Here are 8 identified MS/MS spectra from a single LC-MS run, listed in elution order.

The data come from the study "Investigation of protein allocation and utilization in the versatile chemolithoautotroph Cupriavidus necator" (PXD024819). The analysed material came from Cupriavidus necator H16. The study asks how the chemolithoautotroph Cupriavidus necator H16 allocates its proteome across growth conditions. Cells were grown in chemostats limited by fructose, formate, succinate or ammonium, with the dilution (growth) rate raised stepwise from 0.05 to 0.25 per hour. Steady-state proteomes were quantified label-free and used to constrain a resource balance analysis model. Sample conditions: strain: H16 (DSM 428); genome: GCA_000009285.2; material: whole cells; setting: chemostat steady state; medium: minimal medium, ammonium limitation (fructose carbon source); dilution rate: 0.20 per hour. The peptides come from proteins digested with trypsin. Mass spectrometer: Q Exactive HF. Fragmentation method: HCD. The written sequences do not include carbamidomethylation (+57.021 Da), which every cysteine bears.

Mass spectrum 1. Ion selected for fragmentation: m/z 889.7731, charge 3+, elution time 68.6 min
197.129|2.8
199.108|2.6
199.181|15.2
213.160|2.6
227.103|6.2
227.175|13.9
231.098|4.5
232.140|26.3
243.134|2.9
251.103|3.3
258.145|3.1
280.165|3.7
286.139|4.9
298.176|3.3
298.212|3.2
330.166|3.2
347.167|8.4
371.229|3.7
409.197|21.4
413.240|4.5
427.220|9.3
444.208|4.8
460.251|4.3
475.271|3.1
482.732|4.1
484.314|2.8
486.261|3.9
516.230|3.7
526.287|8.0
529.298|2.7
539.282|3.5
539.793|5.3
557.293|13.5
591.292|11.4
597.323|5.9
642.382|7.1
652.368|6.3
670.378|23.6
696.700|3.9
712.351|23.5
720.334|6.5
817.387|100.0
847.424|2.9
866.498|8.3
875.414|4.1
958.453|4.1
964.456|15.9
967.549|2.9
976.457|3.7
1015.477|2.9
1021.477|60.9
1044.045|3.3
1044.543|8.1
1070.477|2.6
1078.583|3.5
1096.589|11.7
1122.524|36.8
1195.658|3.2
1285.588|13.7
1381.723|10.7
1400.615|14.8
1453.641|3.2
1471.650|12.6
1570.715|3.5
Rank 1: LLADSGLPVTEVADYTGFPEMLDGR at M+1 99%
Elemental formula: C118H184N28O40S; Bonds covered: 20 of 24; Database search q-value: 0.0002; Species: Cupriavidus necator
Interpreted peaks: 232.140 y2 +GR, 347.167 y3 +D, 460.251 y4 +L, 591.292 y5 +M, 720.334 y6 +E, 817.387 y7 +P, 409.197 y7^2, 964.456 y8 +F, 482.732 y8^2, 1021.477 y9 +G, 1122.524 y10 +T, 1285.588 y11 +Y, 1400.615 y12 +D, 1471.650 y13 +A, 1570.715 y14 +V, 227.175 b2 +LL, 298.212 b3 +A, 413.240 b4 +D, 557.293 b6 +SG, 670.378 b7 +L, 866.498 b9 +PV, 967.549 b10 +T, 1096.589 b11 +E, 1195.658 b12 +V, 1381.723 b14 +AD, 1453.641 y13-H2O, 539.282 b6-H2O, 652.368 b7-H2O, 1078.583 b11-H2O, 199.181 a2, 529.298 a6, 642.382 a7, 197.129 int(PV), 199.108 int(PE-CO), 227.103 int(PE), 231.098 int(TE), 258.145 int(SGL), 280.165 int(PVT-H2O), 286.139 int(VAD), 298.176 int(PVT), 330.166 int(VTE), 427.220 int(PVTE), 526.287 int(PVTEV), 597.323 int(PVTEVA)

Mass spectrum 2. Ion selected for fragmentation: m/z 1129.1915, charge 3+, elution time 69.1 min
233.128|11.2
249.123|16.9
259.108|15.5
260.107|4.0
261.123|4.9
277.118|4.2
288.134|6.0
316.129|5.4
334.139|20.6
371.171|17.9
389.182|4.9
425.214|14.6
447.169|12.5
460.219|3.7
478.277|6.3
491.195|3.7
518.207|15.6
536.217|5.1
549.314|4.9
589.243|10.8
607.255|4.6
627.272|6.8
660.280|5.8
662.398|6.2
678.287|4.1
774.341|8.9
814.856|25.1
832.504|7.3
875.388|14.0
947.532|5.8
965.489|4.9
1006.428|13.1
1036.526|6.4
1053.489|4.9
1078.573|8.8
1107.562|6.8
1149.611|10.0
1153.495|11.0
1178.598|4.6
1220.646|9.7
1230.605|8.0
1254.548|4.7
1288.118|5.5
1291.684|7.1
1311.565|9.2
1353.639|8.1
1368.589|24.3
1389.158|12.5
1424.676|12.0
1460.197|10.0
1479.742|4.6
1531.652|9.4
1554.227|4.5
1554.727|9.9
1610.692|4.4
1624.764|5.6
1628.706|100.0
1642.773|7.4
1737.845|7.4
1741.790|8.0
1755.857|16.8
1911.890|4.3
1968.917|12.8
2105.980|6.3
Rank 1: EFGMAAAMN[+0.9840]GIALHGGLIPYGGTFMTFSDYSR at M+2 90%
Elemental formula: C152H223N37O45S3; Bonds covered: 23 of 31; Species: Cupriavidus necator
Interpreted peaks: 425.214 y3 +YSR, 627.272 y5 +SD, 774.341 y6 +F, 875.388 y7 +T, 1006.428 y8 +M, 1153.495 y9 +F, 1254.548 y10 +T, 1311.565 y11 +G, 1368.589 y12 +G, 1531.652 y13 +Y, 1628.706 y14 +P, 814.856 y14^2, 1741.790 y15 +I, 1911.890 y17 +GL, 1968.917 y18 +G, 2105.980 y19 +H, 1053.489 y19^2, 1230.605 y23^2, 1288.118 y24^2 +N[+0.9840], 1353.639 y25^2 +M, 1389.158 y26^2 +A, 1424.676 y27^2 +A, 1460.197 y28^2 +A, 1554.227 y30^2 +GM, 277.118 b2 +EF, 334.139 b3 +G, 536.217 b5 +MA, 607.255 b6 +A, 678.287 b7 +A, 1642.773 b17, 1755.857 b18 +I, 1610.692 y14-H2O, 259.108 b2-H2O, 316.129 b3-H2O, 447.169 b4-H2O, 518.207 b5-H2O, 589.243 b6-H2O, 660.280 b7-H2O, 1624.764 b17-H2O, 1737.845 b18-H2O, 249.123 a2, 233.128 int(PY-CO), 260.107 int(GMA), 261.123 int(PY), 1554.727 y30^2 M+1

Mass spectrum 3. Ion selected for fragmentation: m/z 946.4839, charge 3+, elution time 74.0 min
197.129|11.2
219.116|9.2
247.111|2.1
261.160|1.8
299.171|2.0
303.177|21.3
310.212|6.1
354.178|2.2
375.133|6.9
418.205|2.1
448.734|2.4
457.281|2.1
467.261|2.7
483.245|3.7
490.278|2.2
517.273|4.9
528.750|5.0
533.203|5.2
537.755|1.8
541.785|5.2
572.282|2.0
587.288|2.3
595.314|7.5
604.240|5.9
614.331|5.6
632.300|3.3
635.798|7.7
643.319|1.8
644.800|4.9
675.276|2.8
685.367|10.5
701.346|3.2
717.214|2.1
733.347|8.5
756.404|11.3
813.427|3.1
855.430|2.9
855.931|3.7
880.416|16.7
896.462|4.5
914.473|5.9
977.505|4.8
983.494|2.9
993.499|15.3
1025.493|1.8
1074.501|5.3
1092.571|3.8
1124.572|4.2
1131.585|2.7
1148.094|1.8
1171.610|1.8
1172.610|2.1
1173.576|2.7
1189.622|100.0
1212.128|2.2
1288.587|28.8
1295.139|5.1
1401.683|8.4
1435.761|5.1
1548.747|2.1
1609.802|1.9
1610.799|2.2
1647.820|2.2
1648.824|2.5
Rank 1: LPQQFAAGTCVDLFVPVLFTDVDQR at M+1 95%
Elemental formula: C129H198N32O38S; Bonds covered: 19 of 24; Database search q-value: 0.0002; Species: Cupriavidus necator
Interpreted peaks: 303.177 y2 +QR, 418.205 y3 +D, 517.273 y4 +V, 632.300 y5 +D, 733.347 y6 +T, 880.416 y7 +F, 993.499 y8 +L, 1092.571 y9 +V, 1189.622 y10 +P, 595.314 y10^2, 1435.761 y12 +FV, 467.261 b4, 614.331 b5 +F, 685.367 b6 +A, 756.404 b7 +A, 813.427 b8 +G, 914.473 b9 +T, 1074.501 b10 +C, 1173.576 b11 +V, 1401.683 b13 +DL, 1548.747 b14 +F, 1647.820 b15 +V, 1171.610 y10-H2O, 896.462 b9-H2O, 197.129 int(VP), 261.160 int(LF), 310.212 int(PVL), 354.178 int(PQQ), 375.133 int(CVD), 457.281 int(LFVP), 572.282 int(PQQFA), 643.319 int(PQQFAA), 1172.610 y10-H2O M+1, 1648.824 b15 M+1

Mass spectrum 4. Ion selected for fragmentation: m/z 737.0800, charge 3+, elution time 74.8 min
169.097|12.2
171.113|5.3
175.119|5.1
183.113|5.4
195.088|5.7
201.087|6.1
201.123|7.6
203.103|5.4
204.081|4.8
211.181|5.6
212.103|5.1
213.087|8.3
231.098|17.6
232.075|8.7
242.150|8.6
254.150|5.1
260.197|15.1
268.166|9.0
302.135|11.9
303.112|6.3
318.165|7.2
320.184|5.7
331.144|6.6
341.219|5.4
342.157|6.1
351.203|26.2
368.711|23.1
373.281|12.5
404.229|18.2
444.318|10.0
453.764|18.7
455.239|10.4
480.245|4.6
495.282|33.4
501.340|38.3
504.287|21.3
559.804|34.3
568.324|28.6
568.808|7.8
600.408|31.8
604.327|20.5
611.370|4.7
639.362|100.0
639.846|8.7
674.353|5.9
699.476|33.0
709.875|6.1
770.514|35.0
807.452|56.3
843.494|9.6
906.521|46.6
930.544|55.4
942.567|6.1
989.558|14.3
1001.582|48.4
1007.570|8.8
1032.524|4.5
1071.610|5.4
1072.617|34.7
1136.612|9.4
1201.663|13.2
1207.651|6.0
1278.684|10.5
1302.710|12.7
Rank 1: HGFLIAPAVTEAACAVVGALLK at M+1 99%
Elemental formula: C101H166N26O27S; Bonds covered: 19 of 21; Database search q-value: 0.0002; Species: Cupriavidus necator
Interpreted peaks: 260.197 y2 +LK, 373.281 y3 +L, 444.318 y4 +A, 501.340 y5 +G, 600.408 y6 +V, 699.476 y7 +V, 770.514 y8 +A, 930.544 y9 +C, 1001.582 y10 +A, 1072.617 y11 +A, 1201.663 y12 +E, 1302.710 y13 +T, 195.088 b2 +HG, 342.157 b3 +F, 455.239 b4 +L, 568.324 b5 +I, 639.362 b6 +A, 320.184 b6^2, 368.711 b7^2 +P, 807.452 b8 +A, 404.229 b8^2, 906.521 b9 +V, 453.764 b9^2, 1007.570 b10 +T, 504.287 b10^2, 1136.612 b11 +E, 568.808 b11^2, 1207.651 b12 +A, 604.327 b12^2, 1278.684 b13 +A, 639.846 b13^2, 989.558 b10-H2O, 495.282 b10-H2O^2, 559.804 b11-H2O^2, 611.370 a6, 169.097 int(AP), 171.113 int(AV), 183.113 int(VT-H2O), 201.087 int(EA), 201.123 int(VT), 203.103 int(TE-CO), 204.081 int(AC-CO), 213.087 int(TE-H2O), 231.098 int(TE), 232.075 int(AC), 242.150 int(GAL), 268.166 int(PAV), 302.135 int(TEA), 303.112 int(AAC), 331.144 int(CAV), 341.219 int(VGAL)

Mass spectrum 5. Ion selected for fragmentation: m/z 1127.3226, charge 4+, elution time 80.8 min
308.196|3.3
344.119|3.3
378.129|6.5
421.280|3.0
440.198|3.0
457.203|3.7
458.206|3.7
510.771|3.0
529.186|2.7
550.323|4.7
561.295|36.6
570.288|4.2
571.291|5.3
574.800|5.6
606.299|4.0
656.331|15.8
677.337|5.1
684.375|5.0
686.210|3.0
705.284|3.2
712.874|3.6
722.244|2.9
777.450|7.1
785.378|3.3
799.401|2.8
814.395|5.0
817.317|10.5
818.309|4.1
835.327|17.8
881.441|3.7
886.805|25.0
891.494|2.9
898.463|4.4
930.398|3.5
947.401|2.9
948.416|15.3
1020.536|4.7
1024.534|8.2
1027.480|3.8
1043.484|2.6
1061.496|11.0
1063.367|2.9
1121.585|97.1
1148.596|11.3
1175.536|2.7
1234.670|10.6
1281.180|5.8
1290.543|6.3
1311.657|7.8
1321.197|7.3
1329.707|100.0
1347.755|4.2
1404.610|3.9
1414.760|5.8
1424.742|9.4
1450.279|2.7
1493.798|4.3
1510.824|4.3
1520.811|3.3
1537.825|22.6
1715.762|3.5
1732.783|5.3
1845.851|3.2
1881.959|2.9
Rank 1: DFDPCSILLNNDLSAGIPPILENINEQYLLPPLHAGWSTR at M+3 99%
Elemental formula: C203H312N52O62S; Bonds covered: 22 of 39; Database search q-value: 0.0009; Species: Cupriavidus necator
Interpreted peaks: 606.299 y5, 677.337 y6 +A, 814.395 y7 +H, 1024.534 y9 +PL, 1121.585 y10 +P, 561.295 y10^2, 1234.670 y11 +L, 1347.755 y12 +L, 1510.824 y13 +Y, 1881.959 y16 +NEQ, 1281.180 y22^2, 1329.707 y23^2 +P, 886.805 y23^3, 1414.760 y25^2 +GI, 1450.279 y26^2 +A, 1493.798 y27^2 +S, 378.129 b3 +DFD, 722.244 b6 +PCS, 835.327 b7 +I, 948.416 b8 +L, 1061.496 b9 +L, 1175.536 b10 +N, 1404.610 b12 +ND, 1732.783 b16, 1321.197 y23-NH3^2, 817.317 b7-H2O, 930.398 b8-H2O, 1043.484 b9-H2O, 1715.762 b16-NH3, 308.196 int(IPP), 344.119 int(NND), 421.280 int(IPPI), 457.203 int(LNND), 458.206 int(PCSI), 550.323 int(PPILE), 571.291 int(PCSIL), 684.375 int(PCSILL)

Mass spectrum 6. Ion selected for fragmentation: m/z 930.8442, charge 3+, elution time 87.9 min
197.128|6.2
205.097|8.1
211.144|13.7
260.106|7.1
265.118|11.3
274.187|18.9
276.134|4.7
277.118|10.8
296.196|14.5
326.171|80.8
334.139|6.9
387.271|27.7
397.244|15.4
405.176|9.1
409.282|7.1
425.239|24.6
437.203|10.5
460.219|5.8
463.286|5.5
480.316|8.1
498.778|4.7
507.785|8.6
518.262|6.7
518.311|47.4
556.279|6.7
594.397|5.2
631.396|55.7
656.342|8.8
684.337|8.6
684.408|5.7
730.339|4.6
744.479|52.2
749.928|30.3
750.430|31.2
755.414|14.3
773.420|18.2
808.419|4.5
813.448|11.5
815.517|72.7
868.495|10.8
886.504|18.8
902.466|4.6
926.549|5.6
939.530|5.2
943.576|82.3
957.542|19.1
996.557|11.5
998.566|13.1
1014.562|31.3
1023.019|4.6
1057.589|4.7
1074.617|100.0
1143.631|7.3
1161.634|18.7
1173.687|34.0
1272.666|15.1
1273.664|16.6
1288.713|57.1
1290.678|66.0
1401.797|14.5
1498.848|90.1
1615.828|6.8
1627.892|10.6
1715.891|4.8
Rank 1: EYGKPVVIAGFEPLDVMQAILMLVR at M+2 99%
Elemental formula: C129H210N30O34S2; Bonds covered: 17 of 24; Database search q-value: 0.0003; Species: Cupriavidus necator
Interpreted peaks: 274.187 y2 +VR, 387.271 y3 +L, 518.311 y4 +M, 631.396 y5 +L, 744.479 y6 +I, 815.517 y7 +A, 943.576 y8 +Q, 1074.617 y9 +M, 1173.687 y10 +V, 1288.713 y11 +D, 1401.797 y12 +L, 1498.848 y13 +P, 749.928 y13^2, 1627.892 y14 +E, 773.420 b7, 886.504 b8 +I, 957.542 b9 +A, 1014.562 b10 +G, 507.785 b10^2, 1161.634 b11 +F, 1290.678 b12 +E, 1615.828 b15 +PLD, 808.419 b15^2, 1023.019 b19^2, 926.549 y8-NH3, 1057.589 y9-NH3, 460.219 b4-H2O, 656.342 b6-H2O, 755.414 b7-H2O, 868.495 b8-H2O, 939.530 b9-H2O, 996.557 b10-H2O, 498.778 b10-H2O^2, 1272.666 b12-H2O, 265.118 a2, 197.128 int(PV), 205.097 int(GF), 211.144 int(PL), 260.106 int(MQ), 276.134 int(AGF), 277.118 int(FE), 296.196 int(PVV), 326.171 int(PLD), 334.139 int(GFE), 405.176 int(AGFE), 409.282 int(PVVI), 425.239 int(PLDV), 480.316 int(PVVIA), 556.279 int(PLDVM), 684.337 int(PLDVMQ), 750.430 y13^2 M+1, 1273.664 b12-H2O M+1

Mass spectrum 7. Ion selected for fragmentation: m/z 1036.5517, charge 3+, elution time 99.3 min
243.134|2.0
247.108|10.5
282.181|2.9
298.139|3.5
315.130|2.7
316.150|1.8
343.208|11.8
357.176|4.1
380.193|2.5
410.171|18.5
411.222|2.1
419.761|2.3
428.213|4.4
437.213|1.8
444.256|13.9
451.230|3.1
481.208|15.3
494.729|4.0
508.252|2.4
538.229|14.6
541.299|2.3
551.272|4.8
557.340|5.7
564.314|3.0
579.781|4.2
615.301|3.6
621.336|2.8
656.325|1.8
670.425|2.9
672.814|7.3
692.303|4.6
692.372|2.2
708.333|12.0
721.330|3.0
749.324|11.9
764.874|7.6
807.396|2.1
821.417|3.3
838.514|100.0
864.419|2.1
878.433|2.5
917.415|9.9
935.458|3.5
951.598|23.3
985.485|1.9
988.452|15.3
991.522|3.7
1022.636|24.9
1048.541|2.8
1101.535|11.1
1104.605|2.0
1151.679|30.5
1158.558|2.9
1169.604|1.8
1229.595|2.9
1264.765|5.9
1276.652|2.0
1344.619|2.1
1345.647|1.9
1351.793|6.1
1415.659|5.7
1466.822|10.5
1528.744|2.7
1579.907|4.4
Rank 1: [+26.0157]-YGYAGPGGPAALGADALLDSLEALPALLTPAR 85%
Bonds covered: 25 of 31; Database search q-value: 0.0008; Species: Cupriavidus necator
Interpreted peaks: 343.208 y3 +PAR, 444.256 y4 +T, 557.340 y5 +L, 670.425 y6 +L, 838.514 y8 +PA, 419.761 y8^2, 951.598 y9 +L, 1022.636 y10 +A, 1151.679 y11 +E, 1264.765 y12 +L, 1351.793 y13 +S, 1466.822 y14 +D, 1579.907 y15 +L, 247.108 b2 +[+26.0157]-YG, 410.171 b3 +Y, 481.208 b4 +A, 538.229 b5 +G, 692.303 b7 +PG, 749.324 b8 +G, 917.415 b10 +PA, 988.452 b11 +A, 1101.535 b12 +L, 1158.558 b13 +G, 1229.595 b14 +A, 1344.619 b15 +D, 1415.659 b16 +A, 1528.744 b17 +L, 721.330 a8, 243.134 int(LE), 282.181 int(ALP), 298.139 int(LDS-H2O), 315.130 int(GADA), 316.150 int(LDS), 357.176 int(LGAD), 380.193 int(PGGPA), 411.222 int(EALP), 451.230 int(PGGPAA)

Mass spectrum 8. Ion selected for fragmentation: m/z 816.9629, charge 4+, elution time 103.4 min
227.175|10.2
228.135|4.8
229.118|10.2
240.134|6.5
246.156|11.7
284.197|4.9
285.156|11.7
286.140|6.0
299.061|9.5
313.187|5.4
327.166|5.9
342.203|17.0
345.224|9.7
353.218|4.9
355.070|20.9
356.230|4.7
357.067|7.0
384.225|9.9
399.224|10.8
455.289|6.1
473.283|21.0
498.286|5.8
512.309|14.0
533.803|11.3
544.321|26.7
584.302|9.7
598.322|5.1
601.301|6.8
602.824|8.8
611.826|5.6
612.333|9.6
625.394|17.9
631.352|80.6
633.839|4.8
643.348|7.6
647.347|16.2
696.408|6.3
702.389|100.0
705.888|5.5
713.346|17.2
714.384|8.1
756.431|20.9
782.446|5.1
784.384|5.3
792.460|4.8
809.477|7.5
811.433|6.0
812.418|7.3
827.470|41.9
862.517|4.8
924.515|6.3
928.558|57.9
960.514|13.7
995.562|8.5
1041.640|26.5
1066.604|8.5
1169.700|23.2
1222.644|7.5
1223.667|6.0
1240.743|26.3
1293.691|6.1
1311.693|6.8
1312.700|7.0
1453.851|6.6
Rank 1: LLDLGLMAPAASSAVEVGLNVAQLLLASAQVAR at M+3 99%
Elemental formula: C144H249N39O44S; Bonds covered: 22 of 32; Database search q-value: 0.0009; Species: Cupriavidus necator
Interpreted peaks: 246.156 y2 +AR, 345.224 y3 +V, 473.283 y4 +Q, 544.321 y5 +A, 631.352 y6 +S, 702.389 y7 +A, 928.558 y9 +LL, 1041.640 y10 +L, 1169.700 y11 +Q, 1240.743 y12 +A, 1453.851 y14 +NV, 227.175 b2 +LL, 342.203 b3 +D, 455.289 b4 +L, 512.309 b5 +G, 625.394 b6 +L, 756.431 b7 +M, 827.470 b8 +A, 924.515 b9 +P, 995.562 b10 +A, 1066.604 b11 +A, 1311.693 b14 +SSA, 1222.644 b13-H2O, 1293.691 b14-H2O, 228.135 int(LN), 229.118 int(LD), 240.134 int(APA), 284.197 int(LGL), 285.156 int(GLN), 286.140 int(DLG), 313.187 int(AQL), 327.166 int(PAAS), 384.225 int(VGLN), 399.224 int(LDLG), 1312.700 b14 M+1